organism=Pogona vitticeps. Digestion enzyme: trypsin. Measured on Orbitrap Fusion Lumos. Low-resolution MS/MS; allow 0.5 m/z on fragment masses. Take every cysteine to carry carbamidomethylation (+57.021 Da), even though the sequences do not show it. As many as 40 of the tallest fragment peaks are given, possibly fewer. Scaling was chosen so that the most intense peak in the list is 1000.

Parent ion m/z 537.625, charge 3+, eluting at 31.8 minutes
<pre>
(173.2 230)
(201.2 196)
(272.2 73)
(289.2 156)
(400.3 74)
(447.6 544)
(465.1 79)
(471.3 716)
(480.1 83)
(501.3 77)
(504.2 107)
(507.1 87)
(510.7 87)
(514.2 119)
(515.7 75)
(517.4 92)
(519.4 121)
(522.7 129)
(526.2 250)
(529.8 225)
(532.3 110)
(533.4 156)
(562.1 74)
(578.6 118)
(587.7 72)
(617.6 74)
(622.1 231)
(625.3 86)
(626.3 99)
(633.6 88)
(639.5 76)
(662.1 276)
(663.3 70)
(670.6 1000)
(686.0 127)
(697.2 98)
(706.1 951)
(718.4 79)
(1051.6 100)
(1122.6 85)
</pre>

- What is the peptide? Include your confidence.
  1. TVAPSKVEAPARDNR [confident, 99%]

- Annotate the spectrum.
  173.2 = a2, 201.2 = b2, 289.2 = y2, 400.3 = y7^2, 447.6 = y12^3, 471.3 = y13^3, 504.2 = y14^3, 514.2 = y9^2, 517.4 = b11-18^2, 526.2 = b11^2, 578.6 = y10^2, 622.1 = y11^2, 662.1 = b13^2, 670.6 = y12^2, 706.1 = y13^2, 1051.6 = b11

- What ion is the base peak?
  The signal at m/z 670.6 corresponds to y12^2, namely the last 12 residues (PSKVEAPARDNR), charge 2+.

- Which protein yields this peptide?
  Kinesin-like protein (KIF2A, A0A6J0SSH4), residues 96 to 110.

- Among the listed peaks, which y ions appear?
  y2, y7, y9, y10, y11, y12, y13 and y14.